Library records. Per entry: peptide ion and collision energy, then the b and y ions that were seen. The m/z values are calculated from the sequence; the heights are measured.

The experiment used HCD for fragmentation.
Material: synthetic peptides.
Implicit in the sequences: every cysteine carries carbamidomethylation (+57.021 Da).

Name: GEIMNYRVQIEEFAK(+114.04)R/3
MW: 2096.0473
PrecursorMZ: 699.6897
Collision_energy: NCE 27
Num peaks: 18
175.119 5 y1+
187.071 15 b2+
300.155 18 b3+
417.257 3 y2+
488.294 5 y3+
546.269 2 b9++
635.362 11 y4+
667.332 2 b11++
695.383 7 y10++
764.405 14 y5+
776.915 16 y11++
833.937 60 y12++
893.448 15 y6+
899.457 100 y13++
955.999 27 y14++
963.472 4 b8+
1006.532 9 y7+
1091.530 7 b9+

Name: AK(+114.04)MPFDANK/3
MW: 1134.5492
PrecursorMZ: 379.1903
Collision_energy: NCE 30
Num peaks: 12
147.113 51 y1+
261.156 41 y2+
271.641 5 b4++
314.182 52 b2+
332.193 40 y3+
346.174 33 y6++
445.223 63 b3+
447.220 100 y4+
542.276 12 b4+
594.288 52 y5+
691.341 72 y6+
822.381 5 y7+

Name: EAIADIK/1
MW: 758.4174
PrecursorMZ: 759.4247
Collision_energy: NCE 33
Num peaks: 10
147.113 37 y1+
201.087 60 b2+
260.197 100 y2+
314.171 58 b3+
375.224 41 y3+
385.208 20 b4+
446.261 62 y4+
500.235 90 b5+
559.345 26 y5+
613.319 11 b6+

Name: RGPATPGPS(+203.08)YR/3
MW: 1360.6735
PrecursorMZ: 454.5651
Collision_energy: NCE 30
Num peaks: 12
175.119 35 y1+
214.130 9 b2+
242.137 3 b5++
319.174 3 b7++
338.182 5 y2+
382.220 53 b4+
440.214 14 y6++
483.267 100 b5+
637.342 27 b7+
725.346 26 y4+
782.368 18 y5+
879.421 26 y6+

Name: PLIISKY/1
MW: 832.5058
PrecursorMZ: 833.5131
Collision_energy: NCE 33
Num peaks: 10
211.144 65 b2+
310.176 11 y2+
324.228 100 b3+
397.208 17 y3+
437.312 20 b4+
510.292 16 y4+
524.344 14 b5+
623.376 8 y5+
652.439 14 b6+
736.460 2 y6+

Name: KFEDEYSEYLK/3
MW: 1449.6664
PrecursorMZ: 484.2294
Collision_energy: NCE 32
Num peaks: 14
147.113 44 y1+
260.197 35 y2+
276.171 8 b2+
320.171 4 y5++
401.703 1 y6++
405.213 16 b3+
423.260 38 y3+
520.240 38 b4+
552.303 25 y4+
639.335 100 y5+
649.283 53 b5+
802.398 19 y6+
812.346 8 b6+
1028.421 3 b8+

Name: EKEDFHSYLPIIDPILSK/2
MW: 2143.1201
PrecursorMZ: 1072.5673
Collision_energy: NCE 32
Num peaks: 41
147.113 7 y1+
234.145 24 y2+
258.145 3 b2+
347.229 35 y3+
387.187 3 b3+
460.313 3 y4+
502.214 5 b4+
557.366 100 y5+
575.264 2 b9++
623.791 5 b10++
649.283 3 b5+
672.393 17 y6+
680.333 7 b11++
736.875 3 b12++
748.430 2 y13++
785.477 4 y7+
786.342 20 b6+
794.388 15 b13++
821.964 2 y14++
842.914 7 b14++
873.374 11 b7+
879.477 1 y15++
898.561 2 y8+
899.457 5 b15++
943.999 2 y16++
995.614 44 y9+
999.515 2 b17++
1036.437 14 b8+
1108.698 9 y10+
1149.521 43 b9+
1246.574 4 b10+
1271.761 8 y11+
1358.793 14 y12+
1359.658 10 b11+
1472.742 8 b12+
1495.852 8 y13+
1587.769 28 b13+
1642.920 2 y14+
1757.947 1 y15+
1797.906 2 b15+
1910.990 1 b16+

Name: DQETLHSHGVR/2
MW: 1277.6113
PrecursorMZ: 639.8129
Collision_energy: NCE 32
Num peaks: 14
175.119 35 y1+
244.093 72 b2+
331.209 26 y3+
373.135 24 b3+
453.749 26 y8++
468.268 22 y4+
518.270 30 y9++
555.300 89 y5+
582.299 22 y10++
692.359 100 y6+
805.443 33 y7+
811.358 15 b7+
906.490 55 y8+
1035.533 47 y9+

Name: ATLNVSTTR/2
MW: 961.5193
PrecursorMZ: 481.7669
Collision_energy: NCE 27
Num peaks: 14
173.092 22 b2+
175.119 3 y1+
276.167 3 y2+
286.176 1 b3+
377.214 12 y3+
395.725 10 y7++
400.219 8 b4+
446.248 4 y8++
464.246 90 y4+
499.287 6 b5+
563.315 49 y5+
677.358 100 y6+
790.442 54 y7+
891.489 3 y8+

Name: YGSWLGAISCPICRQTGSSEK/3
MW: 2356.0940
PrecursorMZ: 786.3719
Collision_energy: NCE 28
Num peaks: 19
147.113 9 y1+
221.092 6 b2+
308.124 6 b3+
494.203 3 b4+
507.241 2 y5+
607.287 3 b5+
608.289 2 y6+
631.812 2 y11++
711.827 8 y12++
755.343 21 y13++
811.885 20 y14++
847.403 11 y15++
875.414 18 b15++
875.914 100 y16++
932.456 38 y17++
1025.496 11 y18++
1069.012 6 y19++
1095.493 6 b10+
1097.523 6 y20++